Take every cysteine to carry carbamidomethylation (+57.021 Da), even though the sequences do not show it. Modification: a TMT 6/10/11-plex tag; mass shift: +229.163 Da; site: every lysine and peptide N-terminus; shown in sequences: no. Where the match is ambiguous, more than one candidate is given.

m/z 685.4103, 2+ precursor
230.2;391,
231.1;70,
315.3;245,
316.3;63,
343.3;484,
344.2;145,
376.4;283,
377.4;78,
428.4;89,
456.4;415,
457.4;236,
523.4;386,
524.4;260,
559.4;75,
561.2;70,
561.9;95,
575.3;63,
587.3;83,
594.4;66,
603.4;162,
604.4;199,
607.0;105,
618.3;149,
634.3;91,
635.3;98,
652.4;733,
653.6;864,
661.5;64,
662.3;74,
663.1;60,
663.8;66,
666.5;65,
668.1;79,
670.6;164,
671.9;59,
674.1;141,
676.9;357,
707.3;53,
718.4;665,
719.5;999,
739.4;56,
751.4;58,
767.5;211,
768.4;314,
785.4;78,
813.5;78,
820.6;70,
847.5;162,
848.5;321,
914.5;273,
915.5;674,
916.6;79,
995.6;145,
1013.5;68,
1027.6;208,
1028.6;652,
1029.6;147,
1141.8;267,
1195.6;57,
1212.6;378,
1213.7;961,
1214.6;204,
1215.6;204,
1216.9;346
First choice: LLFDEFK 0.99
Mods: only the fixed ones | Formula: C61[13C]8H106N10[15N]2O16 | Monoisotopic mass: 1368.8059 Da | Backbone bonds with an ion: 6 of 6 | Species: Homo sapiens | Precursor neutral mass: 1368.806 Da | Residues whose order the peaks leave open: none
Fragment ions: 376.4 y(1), 523.4 y(2), 652.4 y(3), 767.5 y(4), 914.5 y(5), 1027.6 y(6), 343.3 b(1), 456.4 b(2), 603.4 b(3), 718.4 b(4), 847.5 b(5), 635.3 y(3)-NH3, 315.3 a(1), 428.4 a(2), 575.3 a(3), 676.9 precursor-H2O^2, 377.4 y(1)+i

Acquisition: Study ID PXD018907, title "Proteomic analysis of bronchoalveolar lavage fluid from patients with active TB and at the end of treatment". organism=Homo sapiens. Conditions of this sample: material: bronchoalveolar lavage fluid supernatant; mixed groups: active TB pretreatment and end of treatment in one TMT set; extract: albumin and IgG depleted, C18 StageTip fractionated peptides; fraction: fraction 7. Cleaved with trypsin. Instrument = Orbitrap Fusion Lumos; fragmentation = CID. The fragment scans are low resolution (about ±0.5 m/z).